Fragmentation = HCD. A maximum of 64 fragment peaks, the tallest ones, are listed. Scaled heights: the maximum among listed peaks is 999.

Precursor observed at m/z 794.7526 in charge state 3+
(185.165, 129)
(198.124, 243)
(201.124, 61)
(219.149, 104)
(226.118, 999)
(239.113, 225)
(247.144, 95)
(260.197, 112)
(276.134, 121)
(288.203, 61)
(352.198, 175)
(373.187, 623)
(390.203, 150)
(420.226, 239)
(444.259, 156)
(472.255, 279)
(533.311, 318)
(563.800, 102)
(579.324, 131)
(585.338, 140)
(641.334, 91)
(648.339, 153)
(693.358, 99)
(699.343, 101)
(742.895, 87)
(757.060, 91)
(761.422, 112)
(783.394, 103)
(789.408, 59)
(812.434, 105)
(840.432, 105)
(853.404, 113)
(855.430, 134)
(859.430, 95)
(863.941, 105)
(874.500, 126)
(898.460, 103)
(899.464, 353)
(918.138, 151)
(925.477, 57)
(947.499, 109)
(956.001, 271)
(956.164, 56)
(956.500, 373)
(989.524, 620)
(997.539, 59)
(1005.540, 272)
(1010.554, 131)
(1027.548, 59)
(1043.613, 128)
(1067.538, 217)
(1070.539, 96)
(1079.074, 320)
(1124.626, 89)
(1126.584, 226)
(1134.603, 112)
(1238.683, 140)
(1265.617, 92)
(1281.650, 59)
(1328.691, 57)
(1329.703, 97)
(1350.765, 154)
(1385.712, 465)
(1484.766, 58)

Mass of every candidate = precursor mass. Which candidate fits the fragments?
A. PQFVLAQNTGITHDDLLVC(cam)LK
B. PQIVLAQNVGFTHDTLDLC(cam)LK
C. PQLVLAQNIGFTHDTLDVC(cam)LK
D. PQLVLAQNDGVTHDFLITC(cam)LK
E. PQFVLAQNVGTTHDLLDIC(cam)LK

Answer: E
A count of matched b and y ions gives 14 for A, 8 for B, 4 for C, 4 for D and 25 for E.

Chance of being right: 99%
Fragment assignments:
198.124	a2+
219.149	int. FV-CO
226.118	b2+
239.113	int. TH
247.144	int. FV
260.197	y2+
276.134	int. QF
373.187	b3+
420.226	y3+
444.259	a4+
472.255	b4+
533.311	y4+
563.800	y9++
585.338	b5+
648.339	y5+
693.358	y12++
742.895	y13++
761.422	y6+
855.430	y15-NH3++
863.941	y15++
874.500	y7+
899.464	y16++
925.477	b17++
947.499	y17-NH3++
956.001	y17++
956.500	y17++ 13C
989.524	y8+
997.539	b9+
1005.540	y18++
1079.074	y19++
1126.584	y9+
1134.603	y20-NH3++
1328.691	y11+
1385.712	y12+
1484.766	y13+